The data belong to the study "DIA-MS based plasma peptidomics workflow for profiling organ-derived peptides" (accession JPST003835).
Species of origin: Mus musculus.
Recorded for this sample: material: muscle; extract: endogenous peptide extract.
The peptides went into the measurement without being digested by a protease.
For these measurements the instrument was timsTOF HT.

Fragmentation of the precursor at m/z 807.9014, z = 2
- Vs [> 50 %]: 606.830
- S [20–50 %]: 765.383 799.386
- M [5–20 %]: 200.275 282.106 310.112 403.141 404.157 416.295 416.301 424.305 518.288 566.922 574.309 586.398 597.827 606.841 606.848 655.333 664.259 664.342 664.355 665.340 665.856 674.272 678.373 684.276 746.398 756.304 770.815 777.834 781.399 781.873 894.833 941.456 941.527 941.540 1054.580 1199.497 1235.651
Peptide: SAEDPSSSHMGIKIR
Est. probability: 90%
PTMs: none; Calculated monoisotopic mass: 1613.7832 Da; Intensity explained: 39%; Cleavages seen: 5 of 14; From protein: Seminal vesicle secretory protein 5 (Svs5, P30933); Protein's organism: Mus musculus; Measured neutral mass: 1613.788 Da
Interpreted peaks: {"b4": 403.141, "y3": 416.295, "y5": 586.398, "y11-H2O²⁺": 597.827, "y11²⁺": 606.830, "y12-H2O²⁺": 655.333, "y12²⁺": 664.342, "b7": 674.272, "precursor-NH3²⁺": 799.386, "y8": 941.540, "b12": 1199.497}